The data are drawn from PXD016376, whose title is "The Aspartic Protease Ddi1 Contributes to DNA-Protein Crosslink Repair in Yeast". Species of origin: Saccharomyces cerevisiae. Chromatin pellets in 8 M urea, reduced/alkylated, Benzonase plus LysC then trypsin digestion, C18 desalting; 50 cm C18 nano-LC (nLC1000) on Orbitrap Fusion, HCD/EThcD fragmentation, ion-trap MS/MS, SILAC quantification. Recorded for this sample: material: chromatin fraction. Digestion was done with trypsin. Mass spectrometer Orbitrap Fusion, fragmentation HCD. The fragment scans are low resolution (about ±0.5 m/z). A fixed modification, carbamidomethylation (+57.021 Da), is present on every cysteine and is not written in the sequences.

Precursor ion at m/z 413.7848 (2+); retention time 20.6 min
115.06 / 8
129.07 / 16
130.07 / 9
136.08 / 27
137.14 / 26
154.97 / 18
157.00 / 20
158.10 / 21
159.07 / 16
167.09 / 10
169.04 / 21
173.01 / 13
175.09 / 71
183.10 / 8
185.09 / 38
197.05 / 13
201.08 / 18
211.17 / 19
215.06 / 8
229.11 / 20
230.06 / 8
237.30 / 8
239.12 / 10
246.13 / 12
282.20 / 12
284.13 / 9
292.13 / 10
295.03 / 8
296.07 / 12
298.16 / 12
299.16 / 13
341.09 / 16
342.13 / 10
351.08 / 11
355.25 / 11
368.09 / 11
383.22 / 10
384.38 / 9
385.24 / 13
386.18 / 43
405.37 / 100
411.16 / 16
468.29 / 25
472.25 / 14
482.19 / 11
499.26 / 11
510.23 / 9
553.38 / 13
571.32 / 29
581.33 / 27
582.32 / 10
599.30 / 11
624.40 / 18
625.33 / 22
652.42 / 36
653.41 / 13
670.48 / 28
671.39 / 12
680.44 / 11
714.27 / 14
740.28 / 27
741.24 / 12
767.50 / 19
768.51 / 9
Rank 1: RVVILAR [tentative] or RVVLLAR [tentative]
Leucine and isoleucine cannot be told apart here.
What each peak is (top candidate):
175.09,y1
246.13,y2
472.25,y4
571.32,y5
670.48,y6
355.25,b3
468.29,b4
581.33,b5
652.42,b6
158.10,y1-17
229.11,y2-17
239.12,b2-17
129.07,a1
582.32,b5 13C
671.39,y6 13C